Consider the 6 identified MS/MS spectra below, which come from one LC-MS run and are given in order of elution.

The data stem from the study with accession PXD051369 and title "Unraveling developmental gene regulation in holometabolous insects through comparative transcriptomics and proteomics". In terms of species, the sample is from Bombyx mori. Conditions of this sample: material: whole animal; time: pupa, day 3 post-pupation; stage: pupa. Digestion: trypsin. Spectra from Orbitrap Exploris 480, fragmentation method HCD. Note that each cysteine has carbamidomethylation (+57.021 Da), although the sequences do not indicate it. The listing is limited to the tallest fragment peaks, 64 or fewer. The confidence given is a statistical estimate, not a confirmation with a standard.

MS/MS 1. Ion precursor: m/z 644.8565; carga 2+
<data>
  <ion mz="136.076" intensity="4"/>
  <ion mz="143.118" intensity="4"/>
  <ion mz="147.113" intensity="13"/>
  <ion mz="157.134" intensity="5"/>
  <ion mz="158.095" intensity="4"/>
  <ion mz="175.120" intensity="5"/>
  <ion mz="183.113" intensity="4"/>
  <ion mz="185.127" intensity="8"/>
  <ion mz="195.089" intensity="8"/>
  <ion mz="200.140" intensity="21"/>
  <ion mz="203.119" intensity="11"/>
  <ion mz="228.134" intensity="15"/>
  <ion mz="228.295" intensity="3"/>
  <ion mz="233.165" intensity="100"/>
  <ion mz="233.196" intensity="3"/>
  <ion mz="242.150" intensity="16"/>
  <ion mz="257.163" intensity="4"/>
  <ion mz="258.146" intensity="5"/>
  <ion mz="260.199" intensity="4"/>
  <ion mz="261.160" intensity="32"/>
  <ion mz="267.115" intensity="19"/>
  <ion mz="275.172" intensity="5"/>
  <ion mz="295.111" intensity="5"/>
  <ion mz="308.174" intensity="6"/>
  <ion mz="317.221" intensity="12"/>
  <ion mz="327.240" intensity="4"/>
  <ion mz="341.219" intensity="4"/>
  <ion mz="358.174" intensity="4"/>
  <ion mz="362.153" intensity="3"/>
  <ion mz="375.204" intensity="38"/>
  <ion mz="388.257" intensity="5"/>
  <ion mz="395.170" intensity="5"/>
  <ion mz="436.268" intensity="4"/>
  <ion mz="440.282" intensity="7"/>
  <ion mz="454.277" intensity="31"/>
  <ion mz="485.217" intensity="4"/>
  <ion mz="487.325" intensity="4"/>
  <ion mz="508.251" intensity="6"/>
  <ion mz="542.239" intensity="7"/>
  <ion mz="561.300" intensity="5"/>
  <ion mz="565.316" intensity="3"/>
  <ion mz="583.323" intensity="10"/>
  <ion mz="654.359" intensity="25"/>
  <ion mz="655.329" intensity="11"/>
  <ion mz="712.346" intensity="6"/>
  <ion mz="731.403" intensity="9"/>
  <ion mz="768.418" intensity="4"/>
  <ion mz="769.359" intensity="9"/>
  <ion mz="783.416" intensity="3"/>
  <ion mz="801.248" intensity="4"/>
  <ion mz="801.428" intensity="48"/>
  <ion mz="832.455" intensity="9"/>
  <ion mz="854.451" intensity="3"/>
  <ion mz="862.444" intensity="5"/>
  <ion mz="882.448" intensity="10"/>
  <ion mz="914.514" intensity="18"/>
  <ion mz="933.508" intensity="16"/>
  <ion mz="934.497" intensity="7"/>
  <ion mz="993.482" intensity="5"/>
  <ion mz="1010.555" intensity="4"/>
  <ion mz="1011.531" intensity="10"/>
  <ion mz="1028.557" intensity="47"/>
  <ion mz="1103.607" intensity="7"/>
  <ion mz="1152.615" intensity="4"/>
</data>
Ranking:
  FINLFAEHGIK, 99%
Ions assigned:
147.113,y1
195.089,int HG
200.140,int IN-28
228.134,int IN
233.165,a2
260.199,y2
261.160,b2
308.174,int HGI
317.221,y3
341.219,int INL
358.174,b3-17
375.204,b3
395.170,int AEHG
436.268,y4-18
454.277,y4
485.217,int FAEH
565.316,y5-18
583.323,y5
654.359,y6
783.416,y7-18
801.428,y7
914.514,y8
1010.555,y9-18
1011.531,y9-17
1028.557,y9
Another precursor seems to contribute: LAGLTTGLSLGER, 2+, precursor 644.37. Ions: y1 175.120, b2 185.127, b3 242.150, y5 561.300, y7 731.403, y8 832.455, y9 933.508, y11 1103.607

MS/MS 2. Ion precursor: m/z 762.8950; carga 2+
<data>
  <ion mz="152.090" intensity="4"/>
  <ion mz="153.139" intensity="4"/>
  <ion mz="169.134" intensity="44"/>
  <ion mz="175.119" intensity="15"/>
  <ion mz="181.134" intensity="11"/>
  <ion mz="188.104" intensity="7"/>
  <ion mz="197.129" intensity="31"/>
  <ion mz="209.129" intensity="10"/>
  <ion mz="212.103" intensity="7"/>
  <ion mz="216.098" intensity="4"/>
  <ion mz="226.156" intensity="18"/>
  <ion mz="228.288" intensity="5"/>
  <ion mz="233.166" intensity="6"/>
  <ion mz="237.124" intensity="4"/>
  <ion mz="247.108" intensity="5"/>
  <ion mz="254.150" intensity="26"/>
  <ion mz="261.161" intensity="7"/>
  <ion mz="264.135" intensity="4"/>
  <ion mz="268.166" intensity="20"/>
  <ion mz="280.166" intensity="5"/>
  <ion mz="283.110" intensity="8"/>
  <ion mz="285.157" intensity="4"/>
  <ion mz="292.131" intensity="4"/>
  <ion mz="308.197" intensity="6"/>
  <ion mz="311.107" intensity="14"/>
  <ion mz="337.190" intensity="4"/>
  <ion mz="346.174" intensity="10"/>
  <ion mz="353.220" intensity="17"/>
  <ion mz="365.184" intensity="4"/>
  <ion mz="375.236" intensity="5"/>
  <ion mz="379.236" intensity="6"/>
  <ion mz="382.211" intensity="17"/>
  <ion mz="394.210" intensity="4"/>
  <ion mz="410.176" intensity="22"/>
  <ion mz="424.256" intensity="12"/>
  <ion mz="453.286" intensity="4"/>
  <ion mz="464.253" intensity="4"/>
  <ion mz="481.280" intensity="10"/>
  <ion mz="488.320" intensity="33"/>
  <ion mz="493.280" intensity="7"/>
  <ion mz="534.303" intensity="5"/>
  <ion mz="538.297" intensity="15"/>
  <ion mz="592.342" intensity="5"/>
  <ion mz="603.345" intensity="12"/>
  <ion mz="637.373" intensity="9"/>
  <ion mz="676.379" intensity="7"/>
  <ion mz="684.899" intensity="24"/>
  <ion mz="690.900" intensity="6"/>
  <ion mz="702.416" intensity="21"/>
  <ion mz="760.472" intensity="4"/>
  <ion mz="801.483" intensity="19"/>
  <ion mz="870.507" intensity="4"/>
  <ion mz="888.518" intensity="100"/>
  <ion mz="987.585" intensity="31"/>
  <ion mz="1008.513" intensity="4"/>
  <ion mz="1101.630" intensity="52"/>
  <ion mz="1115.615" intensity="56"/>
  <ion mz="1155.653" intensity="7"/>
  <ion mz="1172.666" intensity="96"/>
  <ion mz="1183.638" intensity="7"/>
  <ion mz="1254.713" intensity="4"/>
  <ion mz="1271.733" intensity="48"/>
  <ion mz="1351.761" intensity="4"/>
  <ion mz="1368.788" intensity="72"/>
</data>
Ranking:
  M(+15.99)YVPEEILPVYR, 90%
Ions assigned:
175.119,y1
247.108,b2-64
283.110,a2
311.107,b2
346.174,b3-64
410.176,b3
534.303,y4
760.472,y6
1115.615,y9

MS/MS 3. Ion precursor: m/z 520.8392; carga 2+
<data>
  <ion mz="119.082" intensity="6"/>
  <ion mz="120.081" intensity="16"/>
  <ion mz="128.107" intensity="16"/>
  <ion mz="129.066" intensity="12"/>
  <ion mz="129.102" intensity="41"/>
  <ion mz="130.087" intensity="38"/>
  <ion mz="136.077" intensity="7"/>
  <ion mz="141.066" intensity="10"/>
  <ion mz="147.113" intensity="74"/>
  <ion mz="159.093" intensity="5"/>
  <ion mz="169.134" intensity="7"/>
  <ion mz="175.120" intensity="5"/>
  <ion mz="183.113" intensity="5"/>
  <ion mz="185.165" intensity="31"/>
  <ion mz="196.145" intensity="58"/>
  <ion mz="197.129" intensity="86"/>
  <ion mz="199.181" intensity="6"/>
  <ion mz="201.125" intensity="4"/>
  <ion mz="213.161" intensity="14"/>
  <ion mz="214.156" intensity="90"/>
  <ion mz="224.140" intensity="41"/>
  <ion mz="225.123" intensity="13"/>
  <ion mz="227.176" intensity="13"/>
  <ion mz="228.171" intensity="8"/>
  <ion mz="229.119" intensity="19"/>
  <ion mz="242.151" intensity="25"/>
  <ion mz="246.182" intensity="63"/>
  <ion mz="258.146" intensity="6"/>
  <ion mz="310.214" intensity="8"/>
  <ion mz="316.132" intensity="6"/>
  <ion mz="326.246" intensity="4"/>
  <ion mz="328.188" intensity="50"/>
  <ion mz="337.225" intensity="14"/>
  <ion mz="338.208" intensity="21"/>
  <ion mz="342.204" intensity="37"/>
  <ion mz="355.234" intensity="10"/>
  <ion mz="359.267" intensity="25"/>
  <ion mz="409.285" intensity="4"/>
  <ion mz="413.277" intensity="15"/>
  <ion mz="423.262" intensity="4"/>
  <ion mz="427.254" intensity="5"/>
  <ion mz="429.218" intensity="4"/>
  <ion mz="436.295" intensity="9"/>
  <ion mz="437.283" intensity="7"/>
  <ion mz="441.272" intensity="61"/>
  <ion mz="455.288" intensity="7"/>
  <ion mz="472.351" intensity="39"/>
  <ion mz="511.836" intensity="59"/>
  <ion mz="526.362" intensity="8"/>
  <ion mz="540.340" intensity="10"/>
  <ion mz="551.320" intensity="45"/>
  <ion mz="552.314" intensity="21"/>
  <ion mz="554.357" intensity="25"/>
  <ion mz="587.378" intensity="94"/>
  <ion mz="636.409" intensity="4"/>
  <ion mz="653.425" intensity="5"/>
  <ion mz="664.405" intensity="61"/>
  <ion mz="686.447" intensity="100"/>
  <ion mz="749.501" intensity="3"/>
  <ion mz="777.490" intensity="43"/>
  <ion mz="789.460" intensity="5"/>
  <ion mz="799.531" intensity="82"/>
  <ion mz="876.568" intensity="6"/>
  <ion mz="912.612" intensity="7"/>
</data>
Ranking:
  QLLVDLLVK, 99%
Ions assigned:
129.102,y1-18
130.087,y1-17
147.113,y1
185.165,int LV-28
199.181,int LL-28
201.125,int DL-28
213.161,int LV
214.156,a2
224.140,b2-18
225.123,b2-17
227.176,int LL
228.171,y2-18
229.119,int DL
242.151,b2
246.182,y2
326.246,int LLV
328.188,int LVD
337.225,b3-18
338.208,b3-17
342.204,int DLL
355.234,b3
359.267,y3
436.295,b4-18
441.272,int LLVD
472.351,y4
511.836,prec-18(2+)
551.320,b5-18
587.378,y5
664.405,b6-18
686.447,y6
777.490,b7-18
799.531,y7
912.612,y8

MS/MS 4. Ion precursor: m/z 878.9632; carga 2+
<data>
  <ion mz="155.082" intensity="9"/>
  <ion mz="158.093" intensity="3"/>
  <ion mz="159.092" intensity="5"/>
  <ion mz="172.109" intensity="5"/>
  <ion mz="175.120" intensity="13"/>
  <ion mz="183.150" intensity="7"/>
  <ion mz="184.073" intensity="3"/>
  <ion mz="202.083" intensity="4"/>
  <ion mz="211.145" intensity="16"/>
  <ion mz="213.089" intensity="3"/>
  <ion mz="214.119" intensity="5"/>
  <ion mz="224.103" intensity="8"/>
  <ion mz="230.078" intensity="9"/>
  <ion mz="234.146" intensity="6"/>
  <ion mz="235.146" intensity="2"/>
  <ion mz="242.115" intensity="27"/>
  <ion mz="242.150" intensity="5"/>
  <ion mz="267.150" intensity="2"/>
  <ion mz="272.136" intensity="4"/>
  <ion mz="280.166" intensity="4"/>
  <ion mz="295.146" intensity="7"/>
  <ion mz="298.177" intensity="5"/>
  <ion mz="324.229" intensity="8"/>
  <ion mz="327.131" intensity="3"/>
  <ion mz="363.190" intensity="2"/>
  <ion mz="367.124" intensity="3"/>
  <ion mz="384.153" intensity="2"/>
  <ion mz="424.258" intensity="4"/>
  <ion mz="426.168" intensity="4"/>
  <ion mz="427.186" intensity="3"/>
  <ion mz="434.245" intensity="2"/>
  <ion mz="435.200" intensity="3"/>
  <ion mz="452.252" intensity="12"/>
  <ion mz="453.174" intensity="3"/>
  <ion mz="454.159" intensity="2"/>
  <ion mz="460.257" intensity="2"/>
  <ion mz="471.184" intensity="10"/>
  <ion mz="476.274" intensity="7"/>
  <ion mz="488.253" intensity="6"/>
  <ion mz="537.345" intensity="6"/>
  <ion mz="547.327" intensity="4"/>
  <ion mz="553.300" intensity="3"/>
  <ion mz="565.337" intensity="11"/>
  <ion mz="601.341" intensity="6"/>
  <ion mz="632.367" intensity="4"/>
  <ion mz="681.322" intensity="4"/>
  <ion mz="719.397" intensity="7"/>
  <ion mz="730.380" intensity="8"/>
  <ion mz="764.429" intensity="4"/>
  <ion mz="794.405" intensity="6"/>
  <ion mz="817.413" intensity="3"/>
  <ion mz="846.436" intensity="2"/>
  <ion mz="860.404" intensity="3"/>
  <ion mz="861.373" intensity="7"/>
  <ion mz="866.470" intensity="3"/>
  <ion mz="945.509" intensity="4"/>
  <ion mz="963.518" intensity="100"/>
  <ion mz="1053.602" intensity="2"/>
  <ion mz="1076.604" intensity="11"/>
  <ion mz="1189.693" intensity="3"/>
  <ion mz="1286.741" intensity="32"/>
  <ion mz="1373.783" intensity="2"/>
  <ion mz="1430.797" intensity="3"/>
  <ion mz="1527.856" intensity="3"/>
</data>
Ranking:
  NDPGSPLIPFSGVLESK, 99%
Ions assigned:
155.082,int PG
183.150,int PL-28
202.083,a2
211.145,int PL
213.089,int DP
224.103,int PGS-18
230.078,b2
234.146,y2
242.115,int PGS
280.166,int SPL-18
298.177,int SPL
324.229,int PLI
327.131,b3
363.190,y3
367.124,b4-17
384.153,b4
452.252,int PGSPL
453.174,b5-18
454.159,b5-17
471.184,b5
476.274,y4
488.253,int PFSGV
565.337,int PGSPLI
601.341,int PFSGVL
632.367,y6
681.322,b7
719.397,y7
764.429,y15(2+)
794.405,b8
866.470,y8
945.509,y9-18
963.518,y9
1076.604,y10
1189.693,y11
1286.741,y12
1373.783,y13
1430.797,y14
1527.856,y15

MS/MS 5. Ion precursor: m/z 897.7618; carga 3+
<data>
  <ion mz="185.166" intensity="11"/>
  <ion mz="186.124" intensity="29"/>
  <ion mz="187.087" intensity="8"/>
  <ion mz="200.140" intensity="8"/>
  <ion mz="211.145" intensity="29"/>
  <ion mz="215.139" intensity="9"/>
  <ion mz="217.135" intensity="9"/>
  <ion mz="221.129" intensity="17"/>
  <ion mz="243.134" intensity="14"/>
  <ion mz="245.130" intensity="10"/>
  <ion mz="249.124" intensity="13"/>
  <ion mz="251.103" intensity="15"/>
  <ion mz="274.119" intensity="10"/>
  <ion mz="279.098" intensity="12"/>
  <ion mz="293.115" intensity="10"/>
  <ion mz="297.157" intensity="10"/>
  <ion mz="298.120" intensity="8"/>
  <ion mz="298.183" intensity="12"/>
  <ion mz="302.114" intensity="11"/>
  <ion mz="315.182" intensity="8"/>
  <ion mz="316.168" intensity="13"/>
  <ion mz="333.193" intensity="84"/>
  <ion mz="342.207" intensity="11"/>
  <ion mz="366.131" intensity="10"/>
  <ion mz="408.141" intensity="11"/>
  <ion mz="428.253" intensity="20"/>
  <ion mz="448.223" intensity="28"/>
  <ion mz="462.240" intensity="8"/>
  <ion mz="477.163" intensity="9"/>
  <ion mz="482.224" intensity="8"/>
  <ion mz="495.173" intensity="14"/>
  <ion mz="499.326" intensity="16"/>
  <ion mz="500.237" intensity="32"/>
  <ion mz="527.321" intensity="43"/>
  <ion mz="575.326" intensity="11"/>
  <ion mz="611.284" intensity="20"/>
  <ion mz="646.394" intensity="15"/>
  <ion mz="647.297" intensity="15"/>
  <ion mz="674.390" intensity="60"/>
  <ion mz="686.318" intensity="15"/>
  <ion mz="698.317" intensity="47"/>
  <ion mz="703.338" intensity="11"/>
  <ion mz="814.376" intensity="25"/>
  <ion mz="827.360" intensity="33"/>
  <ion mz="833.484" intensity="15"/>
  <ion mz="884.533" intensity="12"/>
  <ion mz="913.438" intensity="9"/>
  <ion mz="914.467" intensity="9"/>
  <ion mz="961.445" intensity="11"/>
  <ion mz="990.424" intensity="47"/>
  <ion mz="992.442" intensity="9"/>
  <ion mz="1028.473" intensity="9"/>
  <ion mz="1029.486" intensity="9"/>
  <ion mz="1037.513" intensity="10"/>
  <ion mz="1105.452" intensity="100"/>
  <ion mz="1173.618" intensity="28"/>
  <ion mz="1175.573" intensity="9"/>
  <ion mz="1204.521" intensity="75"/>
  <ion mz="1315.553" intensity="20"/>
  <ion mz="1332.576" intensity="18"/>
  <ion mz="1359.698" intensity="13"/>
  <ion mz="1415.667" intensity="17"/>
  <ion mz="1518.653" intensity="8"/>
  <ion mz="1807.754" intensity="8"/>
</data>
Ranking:
  GKELVFPLSSDWQVDYESYDWK, 99%
Ions assigned:
186.124,b2
211.145,int PL
215.139,int EL-28
217.135,int FP-28
243.134,int EL
245.130,int FP
251.103,int SY
274.119,int DW-28
279.098,int DY
293.115,int YE
297.157,b3-18
302.114,int DW
315.182,y2-18
316.168,y2-17
333.193,y2
342.207,int ELV
366.131,int SYD
408.141,int DYE
428.253,b4
448.223,y3
495.173,int DYES
499.326,a5
500.237,int PLSSD
527.321,b5
611.284,y4
646.394,a6
674.390,b6
686.318,int PLSSDW
698.317,y5
827.360,y6
884.533,b8
990.424,y7
1105.452,y8
1173.618,b11
1204.521,y9
1315.553,y10-17
1332.576,y10
1359.698,b12
1518.653,y11
1807.754,y14

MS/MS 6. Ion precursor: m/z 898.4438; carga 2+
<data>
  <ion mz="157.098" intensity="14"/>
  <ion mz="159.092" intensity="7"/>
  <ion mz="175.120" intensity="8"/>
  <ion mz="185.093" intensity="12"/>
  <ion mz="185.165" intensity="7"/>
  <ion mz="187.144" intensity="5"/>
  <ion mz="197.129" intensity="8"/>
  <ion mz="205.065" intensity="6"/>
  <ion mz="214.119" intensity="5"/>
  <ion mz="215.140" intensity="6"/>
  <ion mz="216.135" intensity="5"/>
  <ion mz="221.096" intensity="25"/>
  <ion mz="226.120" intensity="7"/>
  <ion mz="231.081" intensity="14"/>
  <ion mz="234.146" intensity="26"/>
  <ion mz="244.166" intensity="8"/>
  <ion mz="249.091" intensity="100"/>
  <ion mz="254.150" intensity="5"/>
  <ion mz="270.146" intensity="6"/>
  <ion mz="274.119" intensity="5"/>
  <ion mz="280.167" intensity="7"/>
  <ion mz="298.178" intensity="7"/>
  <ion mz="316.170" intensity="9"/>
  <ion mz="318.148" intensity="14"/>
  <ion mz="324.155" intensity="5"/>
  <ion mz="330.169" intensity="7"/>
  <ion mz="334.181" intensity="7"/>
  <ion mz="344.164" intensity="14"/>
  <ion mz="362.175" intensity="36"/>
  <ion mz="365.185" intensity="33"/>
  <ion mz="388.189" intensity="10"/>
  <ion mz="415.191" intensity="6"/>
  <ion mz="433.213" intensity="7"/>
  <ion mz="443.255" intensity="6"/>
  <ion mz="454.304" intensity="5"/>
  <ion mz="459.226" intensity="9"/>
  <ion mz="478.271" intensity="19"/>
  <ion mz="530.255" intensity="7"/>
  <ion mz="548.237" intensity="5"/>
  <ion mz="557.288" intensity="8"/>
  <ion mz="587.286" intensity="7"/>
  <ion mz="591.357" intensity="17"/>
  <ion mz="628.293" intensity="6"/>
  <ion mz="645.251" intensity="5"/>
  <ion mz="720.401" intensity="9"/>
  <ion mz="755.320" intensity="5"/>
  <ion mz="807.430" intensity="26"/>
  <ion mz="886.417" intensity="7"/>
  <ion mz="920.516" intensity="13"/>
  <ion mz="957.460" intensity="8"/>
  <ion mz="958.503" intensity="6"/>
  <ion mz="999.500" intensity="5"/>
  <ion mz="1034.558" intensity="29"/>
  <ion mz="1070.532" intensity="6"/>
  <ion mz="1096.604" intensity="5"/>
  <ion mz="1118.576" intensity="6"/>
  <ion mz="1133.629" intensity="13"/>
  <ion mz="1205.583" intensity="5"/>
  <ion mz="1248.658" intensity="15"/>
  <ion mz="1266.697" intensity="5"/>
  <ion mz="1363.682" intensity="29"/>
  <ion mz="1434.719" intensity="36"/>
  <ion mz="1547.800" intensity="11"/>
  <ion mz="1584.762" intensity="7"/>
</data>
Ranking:
  M(+15.99)TLADDVNLSELIMSK, 99%
Ions assigned:
185.093,b2-64
187.144,int TL-28
197.129,int TL-18
214.119,int VN
215.140,int TL
216.135,y2-18
221.096,a2
231.081,b2-18
234.146,y2
249.091,b2
298.178,b3-64
330.169,int LSE
334.181,a3
344.164,b3-18
362.175,b3
365.185,y3
433.213,b4
478.271,y4
548.237,b5
591.357,y5
645.251,b6-18
720.401,y6
807.430,y7
920.516,y8
1034.558,y9
1133.629,y10
1248.658,y11
1363.682,y12
1434.719,y13
1547.800,y14